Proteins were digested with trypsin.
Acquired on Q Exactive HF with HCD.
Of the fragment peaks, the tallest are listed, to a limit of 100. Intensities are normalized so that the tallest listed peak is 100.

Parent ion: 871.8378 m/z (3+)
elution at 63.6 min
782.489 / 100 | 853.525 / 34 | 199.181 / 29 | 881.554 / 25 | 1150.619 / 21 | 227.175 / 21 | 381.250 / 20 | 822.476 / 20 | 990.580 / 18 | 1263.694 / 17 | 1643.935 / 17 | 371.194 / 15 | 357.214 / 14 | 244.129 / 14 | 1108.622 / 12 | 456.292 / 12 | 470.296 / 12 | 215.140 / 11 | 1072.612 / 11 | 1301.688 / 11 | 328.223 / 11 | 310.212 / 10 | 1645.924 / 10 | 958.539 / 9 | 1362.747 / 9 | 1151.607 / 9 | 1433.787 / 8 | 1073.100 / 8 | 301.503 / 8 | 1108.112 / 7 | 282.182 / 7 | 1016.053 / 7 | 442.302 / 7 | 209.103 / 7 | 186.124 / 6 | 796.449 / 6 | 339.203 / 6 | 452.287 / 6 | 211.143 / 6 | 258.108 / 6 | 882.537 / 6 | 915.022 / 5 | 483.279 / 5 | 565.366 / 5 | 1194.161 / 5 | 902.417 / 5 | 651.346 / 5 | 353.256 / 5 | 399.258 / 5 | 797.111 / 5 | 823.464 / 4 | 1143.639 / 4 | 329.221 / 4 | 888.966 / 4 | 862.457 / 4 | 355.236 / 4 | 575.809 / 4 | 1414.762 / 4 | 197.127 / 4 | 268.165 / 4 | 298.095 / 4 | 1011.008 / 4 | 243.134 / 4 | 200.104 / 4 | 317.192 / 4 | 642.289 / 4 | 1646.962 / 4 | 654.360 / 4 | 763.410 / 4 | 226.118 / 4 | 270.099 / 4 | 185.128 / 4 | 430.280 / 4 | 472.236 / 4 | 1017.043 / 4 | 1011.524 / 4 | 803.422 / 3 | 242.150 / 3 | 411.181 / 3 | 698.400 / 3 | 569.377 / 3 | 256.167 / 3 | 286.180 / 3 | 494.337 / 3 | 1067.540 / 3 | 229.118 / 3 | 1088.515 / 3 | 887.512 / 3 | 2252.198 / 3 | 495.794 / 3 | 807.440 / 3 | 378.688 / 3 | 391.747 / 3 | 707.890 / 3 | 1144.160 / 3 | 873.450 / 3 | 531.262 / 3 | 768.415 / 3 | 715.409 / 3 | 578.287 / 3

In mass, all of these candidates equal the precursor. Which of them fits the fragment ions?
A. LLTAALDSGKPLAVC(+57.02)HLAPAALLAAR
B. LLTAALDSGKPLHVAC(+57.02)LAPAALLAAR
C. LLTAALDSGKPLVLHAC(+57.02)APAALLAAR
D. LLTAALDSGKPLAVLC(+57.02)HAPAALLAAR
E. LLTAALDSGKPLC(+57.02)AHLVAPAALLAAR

(D)
Ion types: b and y; matched: 22 for A, 20 for B, 20 for C, 26 for D and 20 for E.

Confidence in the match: 99%
Fragment assignments: 317.192 (y3); 430.280 (y4); 782.489 (y8); 391.747 (y8++); 853.525 (y9); 990.580 (y10); 495.794 (y10++); 1150.619 (y11); 575.809 (y11++); 1263.694 (y12); 1362.747 (y13); 1433.787 (y14); 1643.935 (y16); 822.476 (y16++); 915.022 (y18++); 958.539 (y19++); 1016.053 (y20++); 1072.612 (y21++); 1108.112 (y22++); 1143.639 (y23++); 1194.161 (y24++); 796.449 (y24+++); 227.175 (b2); 328.223 (b3); 399.258 (b4); 470.296 (b5); 698.400 (b7); 310.212 (b3-H2O); 381.250 (b4-H2O); 452.287 (b5-H2O); 565.366 (b6-H2O); 199.181 (a2); 442.302 (a5); 185.128 (internal-AL); 186.124 (internal-GK); 197.127 (internal-LT-H2O); 209.103 (internal-HA); 211.143 (internal-PL); 215.140 (internal-LT); 226.118 (internal-TAA-H2O); 229.118 (internal-LD); 244.129 (internal-TAA); 270.099 (internal-C(+57.02)H-CO); 282.182 (internal-PLA); 298.095 (internal-C(+57.02)H); 357.214 (internal-LTAA); 371.194 (internal-AALD); 411.181 (internal-LC(+57.02)H); 654.360 (internal-PLAVLC(+57.02)); 1108.622 (y22++ M+1)